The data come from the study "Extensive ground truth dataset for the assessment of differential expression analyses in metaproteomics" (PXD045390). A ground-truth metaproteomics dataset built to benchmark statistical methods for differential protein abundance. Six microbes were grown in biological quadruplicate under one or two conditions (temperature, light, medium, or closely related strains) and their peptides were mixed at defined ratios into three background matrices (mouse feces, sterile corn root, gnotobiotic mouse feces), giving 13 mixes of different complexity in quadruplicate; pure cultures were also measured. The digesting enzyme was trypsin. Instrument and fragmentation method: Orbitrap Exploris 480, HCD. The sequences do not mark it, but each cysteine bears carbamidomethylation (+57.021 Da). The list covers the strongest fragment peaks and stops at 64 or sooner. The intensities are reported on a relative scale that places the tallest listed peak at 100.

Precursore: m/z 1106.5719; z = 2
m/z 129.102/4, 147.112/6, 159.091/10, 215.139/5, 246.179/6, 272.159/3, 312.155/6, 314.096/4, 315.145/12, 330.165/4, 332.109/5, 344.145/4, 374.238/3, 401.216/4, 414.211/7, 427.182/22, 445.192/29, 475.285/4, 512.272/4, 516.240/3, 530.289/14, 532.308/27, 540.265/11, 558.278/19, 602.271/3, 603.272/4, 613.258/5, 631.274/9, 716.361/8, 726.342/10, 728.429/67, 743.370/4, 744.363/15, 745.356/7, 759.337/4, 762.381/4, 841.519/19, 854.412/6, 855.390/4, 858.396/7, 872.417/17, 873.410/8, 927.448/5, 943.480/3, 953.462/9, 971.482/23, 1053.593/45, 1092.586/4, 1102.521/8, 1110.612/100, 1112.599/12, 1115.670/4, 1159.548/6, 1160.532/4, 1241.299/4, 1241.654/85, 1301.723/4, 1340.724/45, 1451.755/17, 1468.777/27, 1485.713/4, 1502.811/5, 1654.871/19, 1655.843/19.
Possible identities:
* LDDTLWQVMGPDLPVGTQVK (confidence 0.99)
Modifications: none | Matched intensity: 83% | Bonds covered: 15 of 19 | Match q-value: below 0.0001 | Observed mass: 2211.129 Da | Order taken from the database: L1-D3, P11-D12, P14-V15
Marked peaks: y1 +K 147.112; y2 +V 246.179; y3 +Q 374.238; y4 +T 475.285; y5 +G 532.308; y7 +PV 728.429; y8 +L 841.519; y10 +PD 1053.593; y11 +G 1110.612; y12 +M 1241.654; y13 +V 1340.724; y14 +Q 1468.777; y15 +W 1654.871; b3 +LDD 344.145; b4 +T 445.192; b5 +L 558.278; b6 +W 744.363; b7 +Q 872.417; b8 +V 971.482; b9 +M 1102.521; b10 +G 1159.548; y1-H2O 129.102; y14-NH3 1451.755; b4-H2O 427.182; b5-H2O 540.265; b6-H2O 726.342; b7-H2O 854.412; b7-NH3 855.390; b8-H2O 953.462; a6 716.361; int. TL 215.139; int. DTL-H2O 312.155; int. DDT-H2O 314.096; int. WQ 315.145; int. DTL 330.165; int. DDT 332.109; int. TLW 401.216; int. WQV 414.211; Imm-W 159.091